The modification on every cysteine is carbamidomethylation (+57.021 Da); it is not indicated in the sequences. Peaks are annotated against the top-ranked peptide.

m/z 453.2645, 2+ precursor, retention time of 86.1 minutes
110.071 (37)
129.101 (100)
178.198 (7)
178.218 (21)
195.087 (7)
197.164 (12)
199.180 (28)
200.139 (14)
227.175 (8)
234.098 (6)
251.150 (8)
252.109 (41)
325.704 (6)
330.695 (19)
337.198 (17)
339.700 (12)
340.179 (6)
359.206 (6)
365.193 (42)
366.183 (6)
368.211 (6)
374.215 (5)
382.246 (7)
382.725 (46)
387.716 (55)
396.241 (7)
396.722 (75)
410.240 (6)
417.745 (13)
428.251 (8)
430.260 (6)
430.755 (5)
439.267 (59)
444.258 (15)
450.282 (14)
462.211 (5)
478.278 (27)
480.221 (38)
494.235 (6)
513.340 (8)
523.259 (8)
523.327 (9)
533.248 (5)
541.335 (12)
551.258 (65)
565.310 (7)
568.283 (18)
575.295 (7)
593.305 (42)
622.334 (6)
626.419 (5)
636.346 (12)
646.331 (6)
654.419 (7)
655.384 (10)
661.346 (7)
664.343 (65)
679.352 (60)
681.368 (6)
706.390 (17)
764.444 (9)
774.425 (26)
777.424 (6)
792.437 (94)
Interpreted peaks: nothing assigned
Possible identities: unidentified

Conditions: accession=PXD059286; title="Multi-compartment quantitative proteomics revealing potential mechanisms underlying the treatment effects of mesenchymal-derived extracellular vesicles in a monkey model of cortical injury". organism=Macaca mulatta. Digestion: trypsin. The mass spectrometer used was Orbitrap Fusion Lumos, with HCD as the fragmentation method.